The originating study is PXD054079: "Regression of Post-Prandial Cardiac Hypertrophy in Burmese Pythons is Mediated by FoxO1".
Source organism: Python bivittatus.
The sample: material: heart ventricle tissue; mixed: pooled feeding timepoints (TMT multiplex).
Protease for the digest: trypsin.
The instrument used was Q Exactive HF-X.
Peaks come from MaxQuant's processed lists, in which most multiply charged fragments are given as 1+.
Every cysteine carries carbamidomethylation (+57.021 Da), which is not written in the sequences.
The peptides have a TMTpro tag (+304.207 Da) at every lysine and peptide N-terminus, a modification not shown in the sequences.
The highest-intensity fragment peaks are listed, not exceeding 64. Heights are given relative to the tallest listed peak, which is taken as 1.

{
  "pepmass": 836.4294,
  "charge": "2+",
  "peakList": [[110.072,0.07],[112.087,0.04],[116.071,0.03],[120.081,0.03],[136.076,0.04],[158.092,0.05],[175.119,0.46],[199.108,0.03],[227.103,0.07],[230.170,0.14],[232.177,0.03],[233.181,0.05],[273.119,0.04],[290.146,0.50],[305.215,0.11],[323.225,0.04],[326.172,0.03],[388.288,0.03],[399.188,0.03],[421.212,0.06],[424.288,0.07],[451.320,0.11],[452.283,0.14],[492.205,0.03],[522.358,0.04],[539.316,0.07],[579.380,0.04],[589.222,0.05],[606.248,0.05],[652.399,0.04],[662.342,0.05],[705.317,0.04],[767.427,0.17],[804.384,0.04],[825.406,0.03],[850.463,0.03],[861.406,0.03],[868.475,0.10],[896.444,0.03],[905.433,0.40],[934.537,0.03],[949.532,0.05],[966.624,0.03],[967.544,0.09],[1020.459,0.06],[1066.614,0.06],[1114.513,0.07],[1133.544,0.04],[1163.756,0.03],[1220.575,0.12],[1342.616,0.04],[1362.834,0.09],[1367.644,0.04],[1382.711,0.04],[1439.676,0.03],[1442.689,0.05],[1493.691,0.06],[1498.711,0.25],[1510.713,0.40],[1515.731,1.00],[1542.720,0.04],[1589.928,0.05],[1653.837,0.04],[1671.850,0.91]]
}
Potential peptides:
1. FSLDTVVNSDDR (firm, 99%)
Molecular formula: C65[13C]7H115N17[15N]2O26 | Mass error: +0.4 ppm | Explained intensity: 54% | Species: Python bivittatus | Neutral mass: 1670.844 Da
Fragment matches:
m/z 175.119: y1+
m/z 290.146: y2+
m/z 492.205: y4+
m/z 606.248: y5+
m/z 705.317: y6+
m/z 804.384: y7+
m/z 905.433: y8+
m/z 1020.459: y9+
m/z 1133.544: y10+
m/z 1220.575: y11+
m/z 452.283: b1+
m/z 539.316: b2+
m/z 652.399: b3+
m/z 767.427: b4+
m/z 868.475: b5+
m/z 967.544: b6+
m/z 1066.614: b7+
m/z 1382.711: b10+
m/z 158.092: y1-NH3+
m/z 273.119: y2-NH3+
m/z 589.222: y5-NH3+
m/z 850.463: b5-H2O+
m/z 949.532: b6-H2O+
m/z 424.288: a1+
m/z 1671.850: prec+
m/z 112.087: Imm-R-NH3
m/z 120.081: Imm-F
m/z 305.215: whole tag